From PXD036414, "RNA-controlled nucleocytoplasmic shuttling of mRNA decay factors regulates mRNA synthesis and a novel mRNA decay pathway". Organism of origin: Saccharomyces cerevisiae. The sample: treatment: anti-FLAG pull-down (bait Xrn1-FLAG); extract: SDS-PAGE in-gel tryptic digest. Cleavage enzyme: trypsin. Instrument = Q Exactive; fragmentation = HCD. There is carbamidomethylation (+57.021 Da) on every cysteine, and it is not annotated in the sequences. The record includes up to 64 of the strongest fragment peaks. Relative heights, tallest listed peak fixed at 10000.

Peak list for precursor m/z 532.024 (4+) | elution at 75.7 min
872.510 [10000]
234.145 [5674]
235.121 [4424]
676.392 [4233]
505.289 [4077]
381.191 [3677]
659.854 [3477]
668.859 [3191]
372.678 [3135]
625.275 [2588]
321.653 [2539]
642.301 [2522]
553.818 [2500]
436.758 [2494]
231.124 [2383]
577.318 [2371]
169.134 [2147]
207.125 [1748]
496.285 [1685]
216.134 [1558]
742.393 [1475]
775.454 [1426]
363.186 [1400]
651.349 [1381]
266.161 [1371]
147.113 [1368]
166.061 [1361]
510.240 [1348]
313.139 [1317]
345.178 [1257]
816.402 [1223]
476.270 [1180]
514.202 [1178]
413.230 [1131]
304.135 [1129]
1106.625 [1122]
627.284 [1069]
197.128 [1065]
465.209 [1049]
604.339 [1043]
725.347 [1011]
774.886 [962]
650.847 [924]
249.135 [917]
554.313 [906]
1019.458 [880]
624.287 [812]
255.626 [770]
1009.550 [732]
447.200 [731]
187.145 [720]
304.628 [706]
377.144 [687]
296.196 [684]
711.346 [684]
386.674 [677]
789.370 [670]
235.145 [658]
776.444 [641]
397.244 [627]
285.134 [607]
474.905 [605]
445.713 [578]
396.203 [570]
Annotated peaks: y1 (147.113), y2 (234.145), y3 (363.186), y4 (476.270), y5 (577.318), y6 (676.392), y7 (775.454), y8 (872.510), y8²⁺ (436.758), y9²⁺ (505.289), y10 (1106.625), y10²⁺ (553.818), y11²⁺ (604.339), y12²⁺ (668.859), y13²⁺ (742.393), b2 (266.161), b3 (413.230), b5 (642.301), b5²⁺ (321.653), b6 (789.370), b8 (1019.458), b10²⁺ (627.284), b12²⁺ (725.347), b13²⁺ (774.886), y2-H2O (216.134), y3-H2O (345.178), y9-H2O²⁺ (496.285), y12-H2O²⁺ (659.854), b2-NH3 (249.135), b3-NH3 (396.203), b4-NH3²⁺ (255.626), b5-H2O (624.287), b5-NH3 (625.275), b5-NH3²⁺ (313.139), b6-NH3²⁺ (386.674), b14-H2O²⁺ (816.402), internal PV-CO (169.134), internal PV (197.128), internal PH-CO (207.125), internal PH (235.121), internal HF (285.134), internal PVV (296.196), internal FND (377.144), internal PVVT (397.244), internal ETPH (465.209), internal HFND (514.202)
Top hit: KHFNDFETPHPVVTIESK (99%)
Mods: none
Molecular formula: C97H145N25O29
Share of listed intensity explained: 80%
Cleavages seen: 15 of 17
Protein match: Low-affinity Fe(2+) transport protein (FET4, P40988)
Taxon: Saccharomyces cerevisiae
Order taken from the database: K1-H2, N4-D5